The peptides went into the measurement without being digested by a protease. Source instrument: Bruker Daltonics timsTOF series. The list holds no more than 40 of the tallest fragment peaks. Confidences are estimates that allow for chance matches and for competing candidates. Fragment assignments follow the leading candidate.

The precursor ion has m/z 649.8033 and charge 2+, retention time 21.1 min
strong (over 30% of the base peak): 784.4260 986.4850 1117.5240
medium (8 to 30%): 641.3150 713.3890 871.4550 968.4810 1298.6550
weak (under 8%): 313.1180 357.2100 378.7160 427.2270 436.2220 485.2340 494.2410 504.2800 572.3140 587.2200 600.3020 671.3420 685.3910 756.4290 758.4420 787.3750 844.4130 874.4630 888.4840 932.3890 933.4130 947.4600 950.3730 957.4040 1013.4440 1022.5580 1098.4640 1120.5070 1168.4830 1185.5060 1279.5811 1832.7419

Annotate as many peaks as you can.
y2 at 313.1180, y9 at 1098.4640, y10 at 1185.5060, b5 at 600.3020, b6 at 713.3890, b7 at 784.4260, b8 at 871.4550, b8++ at 436.2220, b9 at 986.4850, b10 at 1117.5240, y10-NH3 at 1168.4830, b8-H2O++ at 427.2270, b9-H2O at 968.4810, b9-NH3++ at 485.2340, a5 at 572.3140, a6 at 685.3910, a7 at 756.4290

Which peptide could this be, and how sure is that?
{"LSRENLASDMY": 0.99}

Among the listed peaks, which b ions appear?
b5, b6, b7, b8, b9 and b10.

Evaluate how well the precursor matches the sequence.
Compared with the calculated m/z (649.8059), the error amounts to -4.0 ppm.

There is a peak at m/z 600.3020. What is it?
m/z 600.3020 = b5; the first 5 residues (LSREN), charge 1+.